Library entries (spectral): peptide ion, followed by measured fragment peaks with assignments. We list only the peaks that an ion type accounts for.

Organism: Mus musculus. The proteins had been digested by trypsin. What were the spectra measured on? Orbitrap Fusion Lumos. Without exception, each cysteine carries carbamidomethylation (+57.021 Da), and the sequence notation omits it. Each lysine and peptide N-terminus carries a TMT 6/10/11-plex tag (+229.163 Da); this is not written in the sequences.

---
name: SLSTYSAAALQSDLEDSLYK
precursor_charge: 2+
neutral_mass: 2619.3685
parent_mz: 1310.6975
mz_values: [230.17, 376.28, 618.37, 317.20, 868.46, 430.29, 1010.54, 739.46, 517.32, 1081.57, 939.50, 539.34, 781.43, 402.29, 753.43, 600.36, 854.48, 289.21, 921.49, 850.45, 242.15]
intensity_values: [100, 58, 47, 39, 38, 36, 32, 32, 31, 31, 28, 27, 21, 19, 18, 17, 15, 15, 11, 10, 9]
label: ["intact tag", "y1", "b4", "b1", "b6", "b2", "b8", "y4", "b3", "b9", "b7", "y2", "b5", "a2", "a5", "b4-H2O", "y5", "a1", "b7-H2O", "b6-H2O", "int(LQ)"]
Chance of being right: 99%